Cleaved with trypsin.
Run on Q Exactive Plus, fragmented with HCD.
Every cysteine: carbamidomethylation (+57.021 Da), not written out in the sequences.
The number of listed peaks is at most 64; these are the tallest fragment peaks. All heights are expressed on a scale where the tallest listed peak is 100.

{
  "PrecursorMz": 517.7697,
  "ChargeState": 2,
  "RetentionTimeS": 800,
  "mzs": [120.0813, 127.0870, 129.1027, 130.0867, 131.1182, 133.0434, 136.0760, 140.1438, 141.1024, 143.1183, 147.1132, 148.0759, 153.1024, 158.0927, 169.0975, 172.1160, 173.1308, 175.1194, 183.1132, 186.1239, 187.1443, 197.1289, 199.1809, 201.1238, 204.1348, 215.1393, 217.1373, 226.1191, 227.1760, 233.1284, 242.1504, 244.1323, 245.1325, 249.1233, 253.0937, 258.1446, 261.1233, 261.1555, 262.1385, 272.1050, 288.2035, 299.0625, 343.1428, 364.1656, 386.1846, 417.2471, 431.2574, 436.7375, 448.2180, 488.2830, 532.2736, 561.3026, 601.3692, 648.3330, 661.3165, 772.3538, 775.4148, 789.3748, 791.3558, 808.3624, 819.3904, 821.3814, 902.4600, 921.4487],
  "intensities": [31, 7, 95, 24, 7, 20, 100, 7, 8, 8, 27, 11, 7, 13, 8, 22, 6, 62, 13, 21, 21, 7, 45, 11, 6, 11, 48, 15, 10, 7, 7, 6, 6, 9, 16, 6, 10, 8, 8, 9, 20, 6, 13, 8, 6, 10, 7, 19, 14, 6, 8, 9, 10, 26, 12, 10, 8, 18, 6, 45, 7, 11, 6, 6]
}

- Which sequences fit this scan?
  #1 LLCSLSGER | 0.99

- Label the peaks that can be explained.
  y1 +R at 175.1194 | y4 +SGE at 448.2180 | y5 +L at 561.3026 | y6 +S at 648.3330 | y7 +C at 808.3624 | y8 +L at 921.4487 | b2 +LL at 227.1760 | y1-NH3 at 158.0927 | a2 at 199.1809 | int(LSG) at 258.1446 | imm C(cam) at 133.0434

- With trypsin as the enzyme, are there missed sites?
  None were missed.